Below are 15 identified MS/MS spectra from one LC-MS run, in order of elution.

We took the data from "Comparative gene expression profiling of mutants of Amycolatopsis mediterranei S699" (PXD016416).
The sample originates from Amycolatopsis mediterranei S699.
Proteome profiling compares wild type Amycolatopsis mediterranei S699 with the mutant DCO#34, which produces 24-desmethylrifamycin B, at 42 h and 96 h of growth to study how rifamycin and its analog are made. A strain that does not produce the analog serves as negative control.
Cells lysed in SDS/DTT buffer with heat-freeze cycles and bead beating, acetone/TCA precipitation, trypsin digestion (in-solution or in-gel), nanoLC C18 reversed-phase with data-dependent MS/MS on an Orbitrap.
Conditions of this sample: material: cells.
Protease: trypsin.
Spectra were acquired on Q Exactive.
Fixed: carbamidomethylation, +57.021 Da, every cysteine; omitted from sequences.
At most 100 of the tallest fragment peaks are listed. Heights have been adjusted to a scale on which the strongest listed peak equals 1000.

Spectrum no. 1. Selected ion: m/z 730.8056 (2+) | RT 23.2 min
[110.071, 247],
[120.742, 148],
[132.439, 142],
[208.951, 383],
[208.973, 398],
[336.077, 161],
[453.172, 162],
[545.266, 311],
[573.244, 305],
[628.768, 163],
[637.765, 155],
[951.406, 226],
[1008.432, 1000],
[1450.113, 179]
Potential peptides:
1. ADEHGGYGEPTGDR - highly likely
Peak labels: {"y5": 545.266, "y9": 951.406, "y10 +G": 1008.432, "y11(2+) +H": 573.244, "y12(2+) +E": 637.765, "b4": 453.172, "y12-18(2+)": 628.768, "imm(H)": 110.071}

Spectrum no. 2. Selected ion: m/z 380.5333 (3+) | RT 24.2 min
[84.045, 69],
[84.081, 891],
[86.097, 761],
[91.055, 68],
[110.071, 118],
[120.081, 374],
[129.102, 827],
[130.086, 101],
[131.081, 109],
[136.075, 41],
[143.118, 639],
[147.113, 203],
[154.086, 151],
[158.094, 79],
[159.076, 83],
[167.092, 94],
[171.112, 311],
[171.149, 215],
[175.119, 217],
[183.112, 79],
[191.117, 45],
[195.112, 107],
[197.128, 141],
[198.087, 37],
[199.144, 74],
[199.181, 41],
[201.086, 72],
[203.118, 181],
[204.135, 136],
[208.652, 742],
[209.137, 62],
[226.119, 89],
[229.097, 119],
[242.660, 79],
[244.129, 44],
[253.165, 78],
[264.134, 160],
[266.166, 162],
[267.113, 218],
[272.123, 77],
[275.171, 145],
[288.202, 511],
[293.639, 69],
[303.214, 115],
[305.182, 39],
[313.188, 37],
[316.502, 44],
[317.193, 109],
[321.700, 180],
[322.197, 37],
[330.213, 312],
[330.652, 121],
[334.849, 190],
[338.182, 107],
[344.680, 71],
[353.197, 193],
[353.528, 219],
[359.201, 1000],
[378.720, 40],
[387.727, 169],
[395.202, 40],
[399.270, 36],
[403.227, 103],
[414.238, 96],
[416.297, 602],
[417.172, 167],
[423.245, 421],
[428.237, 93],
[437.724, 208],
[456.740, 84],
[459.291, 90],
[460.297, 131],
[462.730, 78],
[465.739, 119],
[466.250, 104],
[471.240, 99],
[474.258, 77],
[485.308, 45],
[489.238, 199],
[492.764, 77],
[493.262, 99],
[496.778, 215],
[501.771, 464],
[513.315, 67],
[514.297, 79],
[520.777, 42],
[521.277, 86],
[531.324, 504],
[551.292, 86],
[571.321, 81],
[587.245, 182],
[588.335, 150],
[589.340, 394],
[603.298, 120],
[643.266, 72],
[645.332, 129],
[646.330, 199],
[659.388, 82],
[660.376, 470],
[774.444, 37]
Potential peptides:
1. M(ox)FADKDLRK - almost certain
Peak labels: {"y1 +K": 147.113, "y2 +R": 303.214, "y3 +L": 416.297, "y3(2+)": 208.652, "y4 +D": 531.324, "y4(2+)": 266.166, "y5(2+) +K": 330.213, "y6 +D": 774.444, "y6(2+)": 387.727, "y7(2+) +A": 423.245, "y8(2+) +F": 496.778, "y1-18": 129.102, "y1-17": 130.086, "y3-17": 399.270, "y4-18": 513.315, "y4-17": 514.297, "y5-17(2+)": 321.700, "y6-18(2+)": 378.720, "y7-18(2+)": 414.238, "a2": 267.113, "p-64(3+)": 359.201, "imm(K-17)": 84.081, "imm(L/I)": 86.097, "imm(F)": 120.081}

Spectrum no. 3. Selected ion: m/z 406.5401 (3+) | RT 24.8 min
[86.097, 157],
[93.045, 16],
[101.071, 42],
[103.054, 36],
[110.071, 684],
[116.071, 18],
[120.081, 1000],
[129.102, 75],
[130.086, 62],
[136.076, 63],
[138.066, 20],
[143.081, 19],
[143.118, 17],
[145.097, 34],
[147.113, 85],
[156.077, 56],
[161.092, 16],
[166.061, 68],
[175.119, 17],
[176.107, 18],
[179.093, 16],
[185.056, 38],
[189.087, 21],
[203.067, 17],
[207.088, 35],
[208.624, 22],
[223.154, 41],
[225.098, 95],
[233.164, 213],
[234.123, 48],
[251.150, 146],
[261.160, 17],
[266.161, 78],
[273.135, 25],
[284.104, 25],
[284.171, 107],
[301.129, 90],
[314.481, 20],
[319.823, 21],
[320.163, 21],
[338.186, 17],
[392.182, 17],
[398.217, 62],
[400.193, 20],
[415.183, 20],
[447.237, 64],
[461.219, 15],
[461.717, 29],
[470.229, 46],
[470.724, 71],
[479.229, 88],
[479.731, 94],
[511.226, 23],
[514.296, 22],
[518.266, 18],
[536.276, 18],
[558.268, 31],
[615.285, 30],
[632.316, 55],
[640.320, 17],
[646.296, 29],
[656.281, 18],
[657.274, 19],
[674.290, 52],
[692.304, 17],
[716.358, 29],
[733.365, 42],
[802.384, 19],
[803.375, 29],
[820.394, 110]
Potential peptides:
1. FLHSTGQYHK - almost certain
Peak labels: {"y1 +K": 147.113, "y2 +H": 284.171, "y3 +Y": 447.237, "y5 +GQ": 632.316, "y6 +T": 733.365, "y7 +S": 820.394, "y8(2+) +H": 479.229, "y8(3+)": 319.823, "b2 +FL": 261.160, "b3 +H": 398.217, "y1-18": 129.102, "y1-17": 130.086, "y2-18": 266.161, "y4-17": 558.268, "y5-17": 615.285, "y7-18": 802.384, "y7-17": 803.375, "y8-18(2+)": 470.229, "b4-18(2+)": 234.123, "a2": 233.164, "int(ST-28)": 161.092, "int(ST)": 189.087, "int(HS-18)": 207.088, "int(LH-28)": 223.154, "int(HS)": 225.098, "int(LH)": 251.150, "int(YH-28)": 273.135, "int(YH)": 301.129, "imm(L/I)": 86.097, "imm(Q)": 101.071, "imm(H)": 110.071, "imm(F)": 120.081, "imm(Y)": 136.076, "y8(2+) isotope": 479.731}

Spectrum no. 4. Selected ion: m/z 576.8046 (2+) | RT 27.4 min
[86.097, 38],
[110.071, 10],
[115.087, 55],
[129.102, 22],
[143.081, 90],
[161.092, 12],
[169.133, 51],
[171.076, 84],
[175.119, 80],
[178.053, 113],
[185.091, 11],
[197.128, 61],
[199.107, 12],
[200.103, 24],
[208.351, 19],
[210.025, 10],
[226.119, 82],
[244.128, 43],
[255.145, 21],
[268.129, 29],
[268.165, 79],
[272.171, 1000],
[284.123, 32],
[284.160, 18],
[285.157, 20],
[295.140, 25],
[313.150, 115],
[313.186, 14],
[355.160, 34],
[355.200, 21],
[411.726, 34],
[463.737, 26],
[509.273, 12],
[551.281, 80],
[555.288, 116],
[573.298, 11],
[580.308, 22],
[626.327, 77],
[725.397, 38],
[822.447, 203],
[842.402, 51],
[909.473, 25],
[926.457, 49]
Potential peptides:
1. AATSPVAPADPR - almost certain
Peak labels: {"y1 +R": 175.119, "y2 +P": 272.171, "y5 +PAD": 555.288, "y6 +A": 626.327, "y7 +V": 725.397, "y8 +P": 822.447, "y8(2+)": 411.726, "y9 +S": 909.473, "b2 +AA": 143.081, "b3 +T": 244.128, "y2-17": 255.145, "b3-18": 226.119, "b4-18": 313.150, "b6-18": 509.273, "b7-18": 580.308, "a2": 115.087, "int(PV-28)": 169.133, "int(SP)": 185.091, "int(PV)": 197.128, "int(PVA)": 268.165, "int(PAD)": 284.123, "int(SPV)": 284.160, "int(APAD)": 355.160, "int(SPVA)": 355.200, "int(PVAPAD)": 551.281}

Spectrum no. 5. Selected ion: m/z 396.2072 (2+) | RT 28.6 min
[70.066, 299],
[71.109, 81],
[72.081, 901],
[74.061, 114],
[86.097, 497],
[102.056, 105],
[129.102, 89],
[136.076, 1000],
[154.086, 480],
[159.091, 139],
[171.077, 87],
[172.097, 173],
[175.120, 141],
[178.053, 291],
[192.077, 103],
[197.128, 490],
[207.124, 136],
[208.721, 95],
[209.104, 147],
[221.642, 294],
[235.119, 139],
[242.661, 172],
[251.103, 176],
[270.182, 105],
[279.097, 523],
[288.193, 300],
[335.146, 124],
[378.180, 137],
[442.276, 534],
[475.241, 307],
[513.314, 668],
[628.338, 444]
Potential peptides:
1. YDAPLGR - almost certain
Peak labels: {"y1 +R": 175.120, "y4 +PLG": 442.276, "y4(2+)": 221.642, "y5 +A": 513.314, "y6 +D": 628.338, "b2 +YD": 279.097, "a2": 251.103, "imm(P)": 70.066, "imm(L/I)": 86.097, "imm(Y)": 136.076}

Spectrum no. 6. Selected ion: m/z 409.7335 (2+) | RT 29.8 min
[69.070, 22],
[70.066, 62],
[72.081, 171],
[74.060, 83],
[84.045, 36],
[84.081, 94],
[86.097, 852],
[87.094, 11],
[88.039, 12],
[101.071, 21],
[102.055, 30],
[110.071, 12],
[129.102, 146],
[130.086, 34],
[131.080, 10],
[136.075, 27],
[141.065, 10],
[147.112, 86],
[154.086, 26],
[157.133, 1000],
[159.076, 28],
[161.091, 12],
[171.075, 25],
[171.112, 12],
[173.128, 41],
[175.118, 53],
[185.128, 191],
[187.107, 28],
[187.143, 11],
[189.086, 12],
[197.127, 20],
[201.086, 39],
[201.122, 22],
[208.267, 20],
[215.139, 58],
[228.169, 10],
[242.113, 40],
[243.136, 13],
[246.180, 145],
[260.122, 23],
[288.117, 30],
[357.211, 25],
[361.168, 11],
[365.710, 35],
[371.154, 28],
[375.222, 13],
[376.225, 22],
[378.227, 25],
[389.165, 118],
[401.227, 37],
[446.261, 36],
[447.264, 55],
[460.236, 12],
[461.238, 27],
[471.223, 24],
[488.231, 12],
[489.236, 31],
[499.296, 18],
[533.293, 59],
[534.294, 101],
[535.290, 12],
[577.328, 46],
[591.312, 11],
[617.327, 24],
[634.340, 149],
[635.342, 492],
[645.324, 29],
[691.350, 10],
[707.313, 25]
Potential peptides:
1. AITSAEVK - almost certain
Peak labels: {"y1 +K": 147.112, "y2 +V": 246.180, "y3 +E": 375.222, "y4 +A": 446.261, "y5 +S": 533.293, "y6 +T": 634.340, "b2 +AI": 185.128, "y1-18": 129.102, "y1-17": 130.086, "y2-18": 228.169, "y3-18": 357.211, "a2": 157.133, "int(SA-28)": 131.080, "int(SA-18)": 141.065, "int(SA)": 159.076, "int(TS-28)": 161.091, "int(TS-18)": 171.075, "int(IT-28)": 187.143, "int(TS)": 189.086, "int(IT-18)": 197.127, "int(AE)": 201.086, "int(IT)": 215.139, "int(TSA-18)": 242.113, "int(TSA)": 260.122, "int(SAE)": 288.117, "int(TSAE)": 389.165, "imm(V)": 72.081, "imm(T)": 74.060, "imm(E-18)": 84.045, "imm(K-17)": 84.081, "imm(L/I)": 86.097, "imm(E)": 102.055}

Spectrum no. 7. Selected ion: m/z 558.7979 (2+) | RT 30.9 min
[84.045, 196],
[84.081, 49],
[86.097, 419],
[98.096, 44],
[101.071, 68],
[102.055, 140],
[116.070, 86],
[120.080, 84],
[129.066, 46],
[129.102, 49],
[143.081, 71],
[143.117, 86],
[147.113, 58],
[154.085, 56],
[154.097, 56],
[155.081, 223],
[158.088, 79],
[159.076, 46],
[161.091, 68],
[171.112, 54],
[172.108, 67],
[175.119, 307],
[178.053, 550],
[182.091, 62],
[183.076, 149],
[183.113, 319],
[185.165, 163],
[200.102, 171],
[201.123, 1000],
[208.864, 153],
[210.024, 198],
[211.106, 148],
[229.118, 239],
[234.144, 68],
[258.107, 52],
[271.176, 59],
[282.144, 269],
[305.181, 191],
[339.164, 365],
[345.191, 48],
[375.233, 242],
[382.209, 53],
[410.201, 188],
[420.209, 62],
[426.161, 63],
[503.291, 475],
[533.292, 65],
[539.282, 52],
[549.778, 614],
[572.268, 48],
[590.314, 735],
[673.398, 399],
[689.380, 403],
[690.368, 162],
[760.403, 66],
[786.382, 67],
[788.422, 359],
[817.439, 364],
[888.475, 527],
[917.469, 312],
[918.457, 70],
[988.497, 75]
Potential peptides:
1. EVAGAVGLDASK - almost certain
Peak labels: {"y1 +K": 147.113, "y2 +S": 234.144, "y3 +A": 305.181, "y4 +D": 420.209, "y5 +L": 533.292, "y6 +G": 590.314, "y7 +V": 689.380, "y7(2+)": 345.191, "y9 +GA": 817.439, "y10 +A": 888.475, "b2 +EV": 229.118, "y1-18": 129.102, "b2-18": 211.106, "b3-18": 282.144, "b4-18": 339.164, "b5-18": 410.201, "a1": 102.055, "a2": 201.123, "int(AG-28)": 101.071, "int(AG)": 129.066, "int(VA-28)": 143.117, "int(AS)": 159.076, "int(VA)": 171.112, "imm(E-18)": 84.045, "imm(K-17)": 84.081, "imm(L/I)": 86.097}
Further peaks fit a co-eluting peptide: QAEDGIQSLR, 2+, precursor 558.78. Ions: y1 175.119, b2 200.102, y3 375.233, y4 503.291, y6 673.398, y7 788.422, y8 917.469, y9 988.497

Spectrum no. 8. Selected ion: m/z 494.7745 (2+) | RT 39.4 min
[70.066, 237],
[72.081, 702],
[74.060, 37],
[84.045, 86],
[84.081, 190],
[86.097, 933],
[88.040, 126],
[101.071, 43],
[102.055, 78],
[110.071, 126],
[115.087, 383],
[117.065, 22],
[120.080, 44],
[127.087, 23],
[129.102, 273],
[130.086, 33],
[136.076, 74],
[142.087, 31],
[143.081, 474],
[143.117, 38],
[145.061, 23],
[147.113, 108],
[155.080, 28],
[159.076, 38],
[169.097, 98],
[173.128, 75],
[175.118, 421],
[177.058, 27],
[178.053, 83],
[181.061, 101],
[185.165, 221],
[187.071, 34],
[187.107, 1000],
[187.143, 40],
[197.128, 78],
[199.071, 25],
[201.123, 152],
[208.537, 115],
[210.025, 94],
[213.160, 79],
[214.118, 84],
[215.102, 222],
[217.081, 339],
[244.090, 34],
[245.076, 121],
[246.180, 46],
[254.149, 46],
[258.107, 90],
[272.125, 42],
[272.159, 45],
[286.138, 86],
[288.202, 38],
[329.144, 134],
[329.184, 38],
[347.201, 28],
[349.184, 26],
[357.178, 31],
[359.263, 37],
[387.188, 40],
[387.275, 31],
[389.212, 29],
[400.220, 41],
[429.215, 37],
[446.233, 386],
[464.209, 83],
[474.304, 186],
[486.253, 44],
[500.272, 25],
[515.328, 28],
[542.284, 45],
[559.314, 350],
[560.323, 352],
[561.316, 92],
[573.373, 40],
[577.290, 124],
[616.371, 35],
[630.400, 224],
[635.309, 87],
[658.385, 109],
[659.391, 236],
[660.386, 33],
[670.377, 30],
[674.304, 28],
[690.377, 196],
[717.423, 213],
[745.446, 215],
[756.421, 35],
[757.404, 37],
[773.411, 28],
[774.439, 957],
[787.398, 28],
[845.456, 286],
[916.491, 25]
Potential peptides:
1. DVGSGVSVIR - almost certain
Peak labels: {"y1 +R": 175.118, "y2 +I": 288.202, "y3 +V": 387.275, "y4 +S": 474.304, "y5 +V": 573.373, "y6 +G": 630.400, "y7 +S": 717.423, "y8 +G": 774.439, "b2 +DV": 215.102, "b3 +G": 272.125, "a1": 88.040, "a2": 187.107, "p-17(2+)": 486.253, "imm(V)": 72.081, "imm(L/I)": 86.097}
Further peaks fit a co-eluting peptide: AAADVLGVDR, 2+, precursor 493.77. Ions: b2 143.081, b3 214.118, b4 329.144, y3 389.212, y4 446.233, y6 658.385, y7 773.411

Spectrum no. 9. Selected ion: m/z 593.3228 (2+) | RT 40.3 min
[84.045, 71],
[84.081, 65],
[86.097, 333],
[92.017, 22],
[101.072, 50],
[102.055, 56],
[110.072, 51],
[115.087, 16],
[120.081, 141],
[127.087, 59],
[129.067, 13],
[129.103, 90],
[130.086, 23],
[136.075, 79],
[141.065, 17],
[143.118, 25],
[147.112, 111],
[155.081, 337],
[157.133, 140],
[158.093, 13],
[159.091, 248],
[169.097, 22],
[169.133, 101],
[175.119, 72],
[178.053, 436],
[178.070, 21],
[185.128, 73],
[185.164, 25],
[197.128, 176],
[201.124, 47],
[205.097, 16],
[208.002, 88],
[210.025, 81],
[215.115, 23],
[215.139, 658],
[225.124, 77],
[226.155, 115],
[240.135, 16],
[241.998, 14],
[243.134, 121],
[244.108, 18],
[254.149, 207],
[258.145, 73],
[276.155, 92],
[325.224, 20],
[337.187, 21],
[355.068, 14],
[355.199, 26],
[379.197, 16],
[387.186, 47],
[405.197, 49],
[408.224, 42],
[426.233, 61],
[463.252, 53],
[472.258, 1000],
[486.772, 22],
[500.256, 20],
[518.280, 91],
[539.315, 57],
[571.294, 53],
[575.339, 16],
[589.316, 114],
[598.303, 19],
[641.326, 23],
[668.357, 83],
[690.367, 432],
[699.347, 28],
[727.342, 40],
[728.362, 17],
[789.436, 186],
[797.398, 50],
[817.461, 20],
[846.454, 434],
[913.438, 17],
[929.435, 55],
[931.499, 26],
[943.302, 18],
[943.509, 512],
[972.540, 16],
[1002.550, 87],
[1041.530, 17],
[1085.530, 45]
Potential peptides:
1. ELPGVTALEEK - almost certain
Peak labels: {"y1 +K": 147.112, "y2 +E": 276.155, "y3 +E": 405.197, "y4 +L": 518.280, "y5 +A": 589.316, "y6 +T": 690.367, "y7 +V": 789.436, "y8 +G": 846.454, "y9 +P": 943.509, "y9(2+)": 472.258, "b2 +EL": 243.134, "b7": 668.357, "y1-18": 129.103, "y1-17": 130.086, "y2-18": 258.145, "y3-18": 387.186, "y9-18(2+)": 463.252, "b2-18": 225.124, "b4-18": 379.197, "a1": 102.055, "a2": 215.139, "int(PG-28)": 127.087, "int(PG)": 155.081, "int(AL-28)": 157.133, "int(AL)": 185.128, "int(VT)": 201.124, "int(PGV)": 254.149, "int(PGVT)": 355.199, "int(PGVTA)": 426.233, "int(PGVTAL)": 539.315, "imm(E-18)": 84.045, "imm(K-17)": 84.081, "imm(L/I)": 86.097}

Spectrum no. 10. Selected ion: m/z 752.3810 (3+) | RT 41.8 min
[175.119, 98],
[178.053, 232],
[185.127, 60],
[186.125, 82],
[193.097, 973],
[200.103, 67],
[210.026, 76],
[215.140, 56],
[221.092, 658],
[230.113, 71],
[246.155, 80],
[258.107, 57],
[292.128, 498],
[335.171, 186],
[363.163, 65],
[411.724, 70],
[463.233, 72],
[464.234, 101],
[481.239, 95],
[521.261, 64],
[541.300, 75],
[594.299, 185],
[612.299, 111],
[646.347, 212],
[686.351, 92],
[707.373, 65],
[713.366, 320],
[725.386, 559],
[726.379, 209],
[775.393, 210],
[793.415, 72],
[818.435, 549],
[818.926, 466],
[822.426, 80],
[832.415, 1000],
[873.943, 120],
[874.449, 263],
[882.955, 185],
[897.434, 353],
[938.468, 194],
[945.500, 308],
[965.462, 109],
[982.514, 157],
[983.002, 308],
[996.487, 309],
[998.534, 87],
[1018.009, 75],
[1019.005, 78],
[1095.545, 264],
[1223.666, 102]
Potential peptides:
1. GYAAQEPDSLKVVGQTFSTEK - highly likely
Peak labels: {"y4": 464.234, "y8": 897.434, "y9 +V": 996.487, "y11 +KV": 1223.666, "y15(2+)": 818.435, "y16(2+) +E": 882.955, "y18(2+) +AQ": 982.514, "y19(2+) +A": 1018.009, "b2 +GY": 221.092, "b3 +A": 292.128, "b4 +A": 363.163, "y16-18(2+)": 873.943, "y16-17(2+)": 874.449, "y17-17(2+)": 938.468, "a2": 193.097, "a4": 335.171, "int(AQ)": 200.103, "int(QT)": 230.113, "int(QE)": 258.107, "int(PDSLK)": 541.300}

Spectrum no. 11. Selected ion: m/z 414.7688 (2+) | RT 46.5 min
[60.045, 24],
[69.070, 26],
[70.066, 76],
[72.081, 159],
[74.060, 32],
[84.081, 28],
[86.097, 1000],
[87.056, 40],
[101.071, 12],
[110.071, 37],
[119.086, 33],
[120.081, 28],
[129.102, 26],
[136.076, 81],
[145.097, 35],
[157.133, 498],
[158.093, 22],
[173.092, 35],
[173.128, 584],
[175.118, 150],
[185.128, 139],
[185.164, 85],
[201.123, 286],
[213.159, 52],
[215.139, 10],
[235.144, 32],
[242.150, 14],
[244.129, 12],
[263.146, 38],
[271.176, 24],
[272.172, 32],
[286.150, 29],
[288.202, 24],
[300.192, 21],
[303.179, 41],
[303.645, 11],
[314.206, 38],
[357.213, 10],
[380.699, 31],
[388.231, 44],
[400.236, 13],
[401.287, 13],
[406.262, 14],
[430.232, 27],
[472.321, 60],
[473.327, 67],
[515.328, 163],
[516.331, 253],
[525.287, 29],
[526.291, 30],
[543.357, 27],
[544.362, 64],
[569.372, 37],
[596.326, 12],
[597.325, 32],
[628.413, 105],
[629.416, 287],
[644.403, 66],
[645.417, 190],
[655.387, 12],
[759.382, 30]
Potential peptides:
1. AITAAILR - highly likely
Peak labels: {"y1 +R": 175.118, "y2 +L": 288.202, "y3 +I": 401.287, "y4 +A": 472.321, "y5 +A": 543.357, "y6 +T": 644.403, "b2 +AI": 185.128, "b4 +TA": 357.213, "y1-17": 158.093, "y2-17": 271.176, "a2": 157.133, "p-17(2+)": 406.262, "int(TAA)": 244.129, "imm(T)": 74.060, "imm(L/I)": 86.097}

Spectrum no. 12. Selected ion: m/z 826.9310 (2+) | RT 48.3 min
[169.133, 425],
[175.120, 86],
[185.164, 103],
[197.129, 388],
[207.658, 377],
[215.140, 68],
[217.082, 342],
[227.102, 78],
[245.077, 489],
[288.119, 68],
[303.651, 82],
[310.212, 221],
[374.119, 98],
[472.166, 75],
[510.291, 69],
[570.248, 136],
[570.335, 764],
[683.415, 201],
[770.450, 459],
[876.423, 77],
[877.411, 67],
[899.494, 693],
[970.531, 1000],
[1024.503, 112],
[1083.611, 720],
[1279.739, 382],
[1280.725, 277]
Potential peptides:
1. DEEPVLAESLPLGAGR - almost certain
Peak labels: {"y1 +R": 175.120, "y6": 570.335, "y7 +L": 683.415, "y8 +S": 770.450, "y9 +E": 899.494, "y10 +A": 970.531, "y11 +L": 1083.611, "y13 +PV": 1279.739, "b2 +DE": 245.077, "b3 +E": 374.119, "b5 +PV": 570.248, "a2": 217.082, "int(PV-28)": 169.133, "int(PV)": 197.129, "int(EP)": 227.102, "int(AES)": 288.119, "int(PVL)": 310.212, "int(PVLAE)": 510.291}

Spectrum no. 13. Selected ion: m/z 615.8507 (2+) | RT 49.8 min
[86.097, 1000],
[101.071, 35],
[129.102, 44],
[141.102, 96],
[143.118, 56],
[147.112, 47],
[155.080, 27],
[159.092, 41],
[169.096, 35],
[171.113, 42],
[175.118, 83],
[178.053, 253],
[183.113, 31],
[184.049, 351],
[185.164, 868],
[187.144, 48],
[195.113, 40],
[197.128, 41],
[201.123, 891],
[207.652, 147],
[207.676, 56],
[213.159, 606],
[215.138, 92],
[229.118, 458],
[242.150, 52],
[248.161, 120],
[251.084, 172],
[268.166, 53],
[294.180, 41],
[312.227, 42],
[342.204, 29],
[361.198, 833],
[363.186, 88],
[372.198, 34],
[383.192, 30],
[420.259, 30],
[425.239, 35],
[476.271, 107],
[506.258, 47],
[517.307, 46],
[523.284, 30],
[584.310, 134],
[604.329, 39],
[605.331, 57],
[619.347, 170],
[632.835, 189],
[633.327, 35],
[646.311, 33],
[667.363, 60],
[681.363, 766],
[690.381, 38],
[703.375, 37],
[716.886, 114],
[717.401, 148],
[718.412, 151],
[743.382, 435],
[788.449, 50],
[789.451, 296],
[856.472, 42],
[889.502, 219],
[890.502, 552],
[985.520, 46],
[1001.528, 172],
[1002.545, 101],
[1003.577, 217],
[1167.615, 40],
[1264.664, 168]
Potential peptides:
1. DIITALQLDTK - almost certain
Peak labels: {"y1 +K": 147.112, "y2 +T": 248.161, "y3 +D": 363.186, "y4 +L": 476.271, "y5 +Q": 604.329, "y7 +AL": 788.449, "y8 +T": 889.502, "b2 +DI": 229.118, "b3 +I": 342.204, "y1-18": 129.102, "b4-18": 425.239, "a2": 201.123, "imm(L/I)": 86.097, "imm(Q)": 101.071}

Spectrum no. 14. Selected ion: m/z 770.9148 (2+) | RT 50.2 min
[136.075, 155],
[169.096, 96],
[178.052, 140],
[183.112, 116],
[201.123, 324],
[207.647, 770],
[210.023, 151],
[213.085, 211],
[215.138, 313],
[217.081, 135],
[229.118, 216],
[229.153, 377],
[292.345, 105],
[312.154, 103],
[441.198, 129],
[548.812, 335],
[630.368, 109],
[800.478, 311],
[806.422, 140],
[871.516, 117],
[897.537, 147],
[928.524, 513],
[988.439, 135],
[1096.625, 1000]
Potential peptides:
1. EVTDPAGAAVWGLVR - highly likely
Peak labels: {"y5": 630.368, "y7 +AV": 800.478, "y8 +A": 871.516, "y9 +G": 928.524, "y11 +PA": 1096.625, "y11(2+)": 548.812, "b2 +EV": 229.118, "b3-18": 312.154, "a2": 201.123, "int(PA)": 169.096, "int(DP)": 213.085, "int(TD)": 217.081}

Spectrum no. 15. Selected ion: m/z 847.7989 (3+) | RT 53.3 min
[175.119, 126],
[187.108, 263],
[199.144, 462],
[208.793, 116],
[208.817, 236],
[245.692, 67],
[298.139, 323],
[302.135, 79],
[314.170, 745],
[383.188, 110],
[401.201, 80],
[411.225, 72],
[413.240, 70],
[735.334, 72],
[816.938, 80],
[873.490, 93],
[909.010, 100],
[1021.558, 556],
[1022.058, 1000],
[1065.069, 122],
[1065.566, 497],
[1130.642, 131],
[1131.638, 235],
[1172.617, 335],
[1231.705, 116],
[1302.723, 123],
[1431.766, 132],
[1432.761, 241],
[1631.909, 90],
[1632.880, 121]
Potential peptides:
1. VVDVSPEALTVEATGTSDKIGALLR - highly likely
Peak labels: {"y1 +R": 175.119, "y11": 1130.642, "y12 +T": 1231.705, "y13 +A": 1302.723, "y14 +E": 1431.766, "y16 +TV": 1631.909, "y20(2+)": 1021.558, "y21(2+) +S": 1065.069, "b2 +VV": 199.144, "b3 +D": 314.170, "b4 +V": 413.240, "int(PEA)": 298.139, "int(DVS)": 302.135, "int(VDVS)": 401.201, "int(PEAL)": 411.225, "y20(2+) isotope": 1022.058}